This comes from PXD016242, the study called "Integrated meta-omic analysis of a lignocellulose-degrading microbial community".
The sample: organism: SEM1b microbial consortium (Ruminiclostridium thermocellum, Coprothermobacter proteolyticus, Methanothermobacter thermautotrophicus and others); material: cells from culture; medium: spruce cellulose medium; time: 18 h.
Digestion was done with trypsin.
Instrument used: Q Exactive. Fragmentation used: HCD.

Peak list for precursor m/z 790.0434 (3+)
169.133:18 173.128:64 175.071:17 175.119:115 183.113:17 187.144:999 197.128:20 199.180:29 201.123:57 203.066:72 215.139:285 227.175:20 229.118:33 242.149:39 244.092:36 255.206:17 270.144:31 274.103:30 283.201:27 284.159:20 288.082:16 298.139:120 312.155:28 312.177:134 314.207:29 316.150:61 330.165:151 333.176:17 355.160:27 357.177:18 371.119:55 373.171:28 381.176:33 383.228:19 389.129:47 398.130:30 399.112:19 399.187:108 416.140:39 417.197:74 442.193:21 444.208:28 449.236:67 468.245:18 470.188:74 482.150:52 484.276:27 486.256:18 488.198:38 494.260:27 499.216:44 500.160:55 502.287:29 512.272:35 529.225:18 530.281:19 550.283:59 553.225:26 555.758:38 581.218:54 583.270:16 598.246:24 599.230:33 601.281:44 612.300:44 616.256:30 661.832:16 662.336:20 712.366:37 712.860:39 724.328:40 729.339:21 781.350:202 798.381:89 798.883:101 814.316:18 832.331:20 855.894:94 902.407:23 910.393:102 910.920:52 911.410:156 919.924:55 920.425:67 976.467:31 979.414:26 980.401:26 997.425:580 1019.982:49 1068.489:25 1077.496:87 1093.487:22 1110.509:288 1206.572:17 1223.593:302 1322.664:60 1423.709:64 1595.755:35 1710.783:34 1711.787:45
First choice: TLDSLQDGDTVLISEGC(+71.04)THHR - high
Elemental formula: C97H158N30O37S
Calculated mass: 2367.1125 Da
Precursor error: -1.7 ppm
Share of listed intensity explained: 85%
From protein: Small GTP-binding protein (Cthe_0042, A3DBF4)
Position in protein: 282-302
Taxon: Acetivibrio thermocellus
Order taken from the database: T1-L2, G8-D9
Interpreted peaks:
y1: 175.119
y2: 312.177
y3: 449.236
y4: 550.283
y5: 724.328
y6: 781.350
y7: 910.393
y8: 997.425
y8^2: 499.216
y9: 1110.509
y9^2: 555.758
y10: 1223.593
y10^2: 612.300
y11: 1322.664
y11^2: 661.832
y12: 1423.709
y14: 1595.755
y14^2: 798.381
y15: 1710.783
y15^2: 855.894
y16^2: 919.924
y17^2: 976.467
y18^2: 1019.982
y19^2: 1077.496
b2: 215.139
b3: 330.165
b4: 417.197
b5: 530.281
y8-H2O: 979.414
y8-NH3: 980.401
y9-NH3: 1093.487
y10-NH3: 1206.572
y16-H2O^2: 910.920
y16-NH3^2: 911.410
y19-H2O^2: 1068.489
b2-H2O: 197.128
b3-H2O: 312.155
b4-H2O: 399.187
b5-H2O: 512.272
a2: 187.144
a5: 502.287
internal SL-CO: 173.128
internal DS-CO: 175.071
internal SL-H2O: 183.113
internal LI-CO: 199.180
internal SL: 201.123
internal DS: 203.066
internal LI: 227.175
internal LD: 229.118
internal LQ: 242.149
internal QD: 244.092
internal GDT: 274.103
internal DGD: 288.082
internal LDS-H2O: 298.139
internal TVL: 314.207
internal LDS: 316.150
internal LQD: 357.177
internal GDTV: 373.171
internal DGDT: 389.129
internal QDGD: 416.140
internal DSLQ: 444.208
y11^2 13C: 662.336
y14^2 13C: 798.883
y16^2 13C: 920.425
y15 13C: 1711.787